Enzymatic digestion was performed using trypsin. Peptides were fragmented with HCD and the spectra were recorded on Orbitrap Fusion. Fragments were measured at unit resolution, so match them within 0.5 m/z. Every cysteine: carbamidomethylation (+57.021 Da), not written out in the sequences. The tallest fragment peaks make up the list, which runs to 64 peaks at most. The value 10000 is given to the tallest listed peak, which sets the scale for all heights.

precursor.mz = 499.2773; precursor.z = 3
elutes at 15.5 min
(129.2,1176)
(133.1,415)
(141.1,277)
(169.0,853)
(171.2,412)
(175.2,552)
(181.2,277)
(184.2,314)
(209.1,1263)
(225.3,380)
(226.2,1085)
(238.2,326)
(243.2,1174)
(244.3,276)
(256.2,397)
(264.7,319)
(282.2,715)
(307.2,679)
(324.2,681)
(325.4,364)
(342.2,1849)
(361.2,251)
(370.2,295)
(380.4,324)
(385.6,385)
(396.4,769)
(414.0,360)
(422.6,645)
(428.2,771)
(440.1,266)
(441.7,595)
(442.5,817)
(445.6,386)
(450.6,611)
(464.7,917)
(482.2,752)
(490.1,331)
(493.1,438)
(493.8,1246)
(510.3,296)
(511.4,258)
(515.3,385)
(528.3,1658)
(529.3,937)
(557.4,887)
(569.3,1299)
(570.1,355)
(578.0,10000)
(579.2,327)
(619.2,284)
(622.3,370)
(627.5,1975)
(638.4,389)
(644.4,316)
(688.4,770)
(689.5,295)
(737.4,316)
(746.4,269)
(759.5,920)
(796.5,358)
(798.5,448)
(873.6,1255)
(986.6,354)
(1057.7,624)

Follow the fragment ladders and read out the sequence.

Precursor neutral mass is 1494.810 Da (m/z 499.2773, charge state 3+).

For the y series, read from the C-terminus and start from water plus a proton (19.018):
y1 175.2: +156.2 = R
y 528.3: +353.1 = a stretch that the mass alone does not identify
y 688.4: +160.1 = C(+57.02)
y 759.5: +71.1 = A
y 873.6: +114.1 = N
y 986.6: +113.0 = L/I
y 1057.7: +71.1 = A
Subtract the last y ion from the whole peptide (MH+): 438.1 = a stretch that the mass alone does not identify

In the b series, reading runs from the N-terminus and begins at a proton (1.007):
b2 243.2: +242.2 = a mass that would fit E + L/I, or K/Q + N
b3 342.2: +99.0 = V
b 737.4: +395.2 = a stretch that the mass alone does not identify

Between the cleavages of b 342.2 and y 1057.7, by the precursor mass: 96.9 = P

Together the steps give <242.2>VPALNAC<353.1>R, with each open stretch written as its mass. L stands for leucine or isoleucine, which have the same mass.

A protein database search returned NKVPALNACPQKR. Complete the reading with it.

242.2 = NK (calculated 242.138)
353.1 = PQK (calculated 353.206)
The whole peptide comes to 1494.809 Da, against 1494.810 measured.

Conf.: firm, 99%
Marked peaks:
175.2 → y1
226.2 → b2-NH3
243.2 → b2
264.7 → y4^2+
342.2 → b3
380.4 → y6^2+
493.8 → y8^2+
528.3 → y4
578.0 → y10^2+
627.5 → y11^2+
688.4 → y5
689.5 → y5 iso1
737.4 → b7
759.5 → y6
873.6 → y7
986.6 → y8
1057.7 → y9